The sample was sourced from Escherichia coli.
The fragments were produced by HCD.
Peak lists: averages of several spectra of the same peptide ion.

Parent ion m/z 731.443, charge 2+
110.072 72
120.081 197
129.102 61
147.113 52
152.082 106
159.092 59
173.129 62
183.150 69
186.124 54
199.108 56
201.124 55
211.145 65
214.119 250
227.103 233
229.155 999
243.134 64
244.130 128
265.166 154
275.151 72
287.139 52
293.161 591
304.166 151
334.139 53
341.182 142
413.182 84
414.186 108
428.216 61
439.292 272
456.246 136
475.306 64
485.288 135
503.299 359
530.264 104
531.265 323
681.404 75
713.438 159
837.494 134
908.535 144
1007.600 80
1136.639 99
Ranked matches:
  A[+42.0470]VLEVAGVHNVLAK | 0.90
Mods: trimethylation on A1; Share of listed intensity explained: 13%; Protein: Small ribosomal subunit protein uS5 (rpsE, P0A7W1); Organism: Escherichia coli; Stretches of unproven order: A1-L3, G7-V8, H9-A13
Annotation:
110.07,immonium H
129.10,y_1-18
147.11,y_1
201.12,y_2-17
681.40,y_6
837.49,y_8
908.54,y_9
1007.60,y_10
1136.64,y_11